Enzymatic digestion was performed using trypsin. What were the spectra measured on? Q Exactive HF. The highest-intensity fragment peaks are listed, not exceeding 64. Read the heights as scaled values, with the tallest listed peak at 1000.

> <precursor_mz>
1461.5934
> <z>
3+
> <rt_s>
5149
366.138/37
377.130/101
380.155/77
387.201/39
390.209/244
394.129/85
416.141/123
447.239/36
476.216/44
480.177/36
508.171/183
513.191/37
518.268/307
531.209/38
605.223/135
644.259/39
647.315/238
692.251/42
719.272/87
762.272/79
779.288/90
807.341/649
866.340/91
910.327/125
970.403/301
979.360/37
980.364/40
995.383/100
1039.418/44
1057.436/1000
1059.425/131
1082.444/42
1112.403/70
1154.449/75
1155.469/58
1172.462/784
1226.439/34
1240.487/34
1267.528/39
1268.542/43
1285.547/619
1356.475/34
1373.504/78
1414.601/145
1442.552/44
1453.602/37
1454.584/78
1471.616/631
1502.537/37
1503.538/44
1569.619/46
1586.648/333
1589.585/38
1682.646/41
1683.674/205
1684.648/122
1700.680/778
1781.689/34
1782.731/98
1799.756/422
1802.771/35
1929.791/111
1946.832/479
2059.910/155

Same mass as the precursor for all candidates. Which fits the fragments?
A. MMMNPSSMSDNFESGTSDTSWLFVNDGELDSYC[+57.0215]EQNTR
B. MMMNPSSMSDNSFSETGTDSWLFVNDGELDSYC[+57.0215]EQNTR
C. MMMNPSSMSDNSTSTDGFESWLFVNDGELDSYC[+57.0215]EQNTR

Pick A, MMMNPSSMSDNFESGTSDTSWLFVNDGELDSYC[+57.0215]EQNTR.

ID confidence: 99%
Interpreted peaks:
390.209: y3
518.268: y4
647.315: y5
807.341: y6
970.403: y7
1057.436: y8
1172.462: y9
1285.547: y10
1414.601: y11
1471.616: y12
1586.648: y13
1700.680: y14
1799.756: y15
1946.832: y16
2059.910: y17
1802.771: y31++
394.129: b3
508.171: b4
605.223: b5
692.251: b6
779.288: b7
910.327: b8
1112.403: b10
1226.439: b11
1373.504: b12
1502.537: b13
1589.585: b14
1039.418: y8-H2O
1154.449: y9-H2O
1267.528: y10-H2O
1268.542: y10-NH3
1453.602: y12-H2O
1454.584: y12-NH3
1569.619: y13-NH3
1682.646: y14-H2O
1683.674: y14-NH3
1782.731: y15-NH3
1929.791: y16-NH3
762.272: b7-NH3
979.360: b9-H2O
1356.475: b12-NH3
366.138: a3
480.177: a4
377.130: int. MMN
387.201: int. SWL
416.141: int. NDGE
447.239: int. WLF
476.216: int. FVND
980.364: b9-H2O iso1
1503.538: b13 iso1